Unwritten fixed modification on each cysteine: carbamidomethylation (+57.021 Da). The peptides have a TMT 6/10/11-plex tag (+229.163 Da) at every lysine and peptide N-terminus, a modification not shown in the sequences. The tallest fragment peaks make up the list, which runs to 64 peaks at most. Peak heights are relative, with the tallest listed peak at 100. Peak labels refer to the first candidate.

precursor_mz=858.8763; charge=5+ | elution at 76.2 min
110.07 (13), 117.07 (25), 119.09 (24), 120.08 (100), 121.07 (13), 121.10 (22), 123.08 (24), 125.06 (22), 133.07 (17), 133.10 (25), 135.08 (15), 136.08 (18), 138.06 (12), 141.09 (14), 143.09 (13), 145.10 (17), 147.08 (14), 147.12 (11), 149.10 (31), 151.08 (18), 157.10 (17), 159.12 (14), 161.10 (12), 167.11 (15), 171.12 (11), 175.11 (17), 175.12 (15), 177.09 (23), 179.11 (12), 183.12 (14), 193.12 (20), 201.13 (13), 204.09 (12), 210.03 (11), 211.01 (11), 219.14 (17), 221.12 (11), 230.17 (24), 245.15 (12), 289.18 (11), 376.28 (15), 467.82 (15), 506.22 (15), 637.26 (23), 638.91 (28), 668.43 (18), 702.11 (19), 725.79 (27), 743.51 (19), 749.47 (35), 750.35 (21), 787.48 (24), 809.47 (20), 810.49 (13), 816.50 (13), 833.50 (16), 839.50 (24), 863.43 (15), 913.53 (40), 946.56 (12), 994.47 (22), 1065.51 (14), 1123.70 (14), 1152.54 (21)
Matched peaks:
imm. F	120.08
imm. Y	136.08
y1	175.12
tag ion	230.17
y4	506.22
y5	637.26
b12+++	668.43
b13+++	702.11
b14+++	725.79
b7++	743.51
b15+++	749.47
y6	750.35
b16+++	787.48
b17+++	816.50
y7	863.43
y8	994.47
y9	1065.51
b15++	1123.70
y10	1152.54
Leading candidate: LKPAFIKPYGTVTAANSSFLTDGASAMLIMSEDR
Match confidence: good, 90%
Close rivals: none
Mods: only the fixed ones
Formula: C184[13C]12H316N43[15N]3O56S2
Error: +9.4 ppm
Bonds covered: 15 of 33
Source protein: Trifunctional enzyme subunit beta, mitochondrial (Hadhb, Q99JY0)
Protein positions: 293-326
Taxon: Mus musculus
Stretches of unproven order: L1-K7, P8-V12, S18-A24, S31-D33

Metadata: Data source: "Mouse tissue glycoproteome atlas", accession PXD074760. The sample was sourced from Mus musculus. Recorded for this sample: strain: C57BL/6N; material: small intestine; extract: glycopeptide enriched (ZIC-HILIC); sex: 5 male and 5 female mice plus pooled reference in one TMT set. The protease here was trypsin. MS instrument: Orbitrap Exploris 240 | fragmentation: HCD.